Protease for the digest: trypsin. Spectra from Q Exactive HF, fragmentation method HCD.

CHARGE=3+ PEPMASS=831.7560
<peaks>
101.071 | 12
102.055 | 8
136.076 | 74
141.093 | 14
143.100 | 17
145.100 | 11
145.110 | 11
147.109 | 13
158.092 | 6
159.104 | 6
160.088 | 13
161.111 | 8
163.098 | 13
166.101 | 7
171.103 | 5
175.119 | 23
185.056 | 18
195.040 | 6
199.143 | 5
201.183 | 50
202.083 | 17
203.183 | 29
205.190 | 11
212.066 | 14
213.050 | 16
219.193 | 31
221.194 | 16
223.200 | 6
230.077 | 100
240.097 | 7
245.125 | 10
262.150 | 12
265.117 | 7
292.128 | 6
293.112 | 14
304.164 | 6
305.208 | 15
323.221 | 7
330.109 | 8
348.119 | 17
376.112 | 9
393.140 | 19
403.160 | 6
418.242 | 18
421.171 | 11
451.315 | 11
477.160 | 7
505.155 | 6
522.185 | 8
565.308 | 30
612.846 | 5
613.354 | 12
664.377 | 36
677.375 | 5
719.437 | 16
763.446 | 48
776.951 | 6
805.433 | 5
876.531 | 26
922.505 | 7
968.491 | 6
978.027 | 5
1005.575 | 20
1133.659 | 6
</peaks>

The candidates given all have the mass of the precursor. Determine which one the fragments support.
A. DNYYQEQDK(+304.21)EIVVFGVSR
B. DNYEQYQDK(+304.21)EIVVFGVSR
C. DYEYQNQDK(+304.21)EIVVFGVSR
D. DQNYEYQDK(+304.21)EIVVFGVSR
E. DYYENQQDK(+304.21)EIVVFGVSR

Choose B, DNYEQYQDK(+304.21)EIVVFGVSR. A count of matched b and y ions gives 12 for A, 14 for B, 10 for C, 11 for D and 10 for E.

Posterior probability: 99%
Peak identities: 101.071 = immonium Q; 102.055 = immonium E; 136.076 = immonium Y; 158.092 = y1-NH3; 175.119 = y1; 199.143 = internal-VV; 202.083 = a2; 212.066 = b2-H2O; 213.050 = b2-NH3; 230.077 = b2; 245.125 = y2-NH3; 262.150 = y2; 265.117 = internal-YE-CO; 292.128 = internal-QY; 293.112 = internal-YE; 304.164 = internal-VFG; 376.112 = b3-NH3; 393.140 = b3; 403.160 = internal-YEQ-H2O; 418.242 = y4; 421.171 = internal-YEQ; 505.155 = b4-NH3; 522.185 = b4; 565.308 = y5; 664.377 = y6; 677.375 = internal-DK(+304.21)E; 719.437 = y10++; 763.446 = y7; 776.951 = y11++; 805.433 = internal-QDK(+304.21)E; 876.531 = y8; 922.505 = y13++; 978.027 = y14-NH3++; 1005.575 = y9